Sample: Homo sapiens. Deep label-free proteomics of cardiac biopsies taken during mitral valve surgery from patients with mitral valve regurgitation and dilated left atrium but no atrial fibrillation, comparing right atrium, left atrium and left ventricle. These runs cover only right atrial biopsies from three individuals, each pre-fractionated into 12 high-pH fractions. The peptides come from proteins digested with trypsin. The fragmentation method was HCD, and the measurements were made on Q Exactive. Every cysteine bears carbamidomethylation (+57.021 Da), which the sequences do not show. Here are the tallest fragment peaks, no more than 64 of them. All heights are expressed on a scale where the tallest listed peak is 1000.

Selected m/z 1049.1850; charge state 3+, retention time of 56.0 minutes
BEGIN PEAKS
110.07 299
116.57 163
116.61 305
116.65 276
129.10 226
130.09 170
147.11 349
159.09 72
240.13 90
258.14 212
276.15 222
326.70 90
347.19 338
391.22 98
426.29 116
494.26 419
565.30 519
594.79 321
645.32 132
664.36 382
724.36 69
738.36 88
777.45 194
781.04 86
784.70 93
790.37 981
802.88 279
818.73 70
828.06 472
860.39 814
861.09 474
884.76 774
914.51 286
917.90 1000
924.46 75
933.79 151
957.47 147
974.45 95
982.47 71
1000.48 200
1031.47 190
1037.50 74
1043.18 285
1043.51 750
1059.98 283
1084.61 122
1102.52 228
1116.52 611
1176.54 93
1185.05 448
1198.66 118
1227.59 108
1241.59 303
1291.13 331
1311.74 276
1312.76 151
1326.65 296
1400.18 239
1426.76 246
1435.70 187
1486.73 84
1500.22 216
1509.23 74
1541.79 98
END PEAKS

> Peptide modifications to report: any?
None to report.

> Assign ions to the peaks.
- 110.07: immonium H
- 129.10: y1-H2O
- 130.09: y1-NH3
- 147.11: y1
- 159.09: immonium W
- 258.14: y2-H2O
- 276.15: y2
- 326.70: b5^2
- 347.19: y3
- 391.22: b6^2
- 426.29: b3
- 494.26: y4
- 565.30: y5
- 594.79: b9^2
- 645.32: b10^2
- 664.36: y6
- 738.36: b11^2
- 777.45: y7
- 802.88: b12^2
- 860.39: b13^2
- 914.51: y8
- 917.90: b14^2
- 974.45: b15^2
- 1031.47: b16^2
- 1043.18: p-H2O^3
- 1043.51: p-NH3^3
- 1059.98: b17^2
- 1084.61: y10
- 1116.52: b18^2
- 1176.54: b19-NH3^2
- 1185.05: b19^2
- 1198.66: y11
- 1241.59: b20^2
- 1291.13: b21^2
- 1311.74: y12
- 1326.65: b22^2
- 1400.18: b23^2
- 1426.76: y13
- 1435.70: b24^2
- 1500.22: b25^2
- 1541.79: y14

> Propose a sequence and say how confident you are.
1) RLRPEEMFETWEDDLNGIHIVAFAEK | 99%

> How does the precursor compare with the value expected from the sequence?
m/z calculated: 1049.1852. Resulting error: -0.2 ppm.

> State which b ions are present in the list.
b3, b5, b6, b9, b10, b11, b12, b13, b14, b15, b16, b17, b18, b19, b20, b21, b22, b23, b24 and b25.

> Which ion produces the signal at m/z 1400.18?
Assignment for m/z 1400.18: b23^2, i.e. the first 23 residues (RLRPEEMFETWEDDLNGIHIVAF), charge 2+.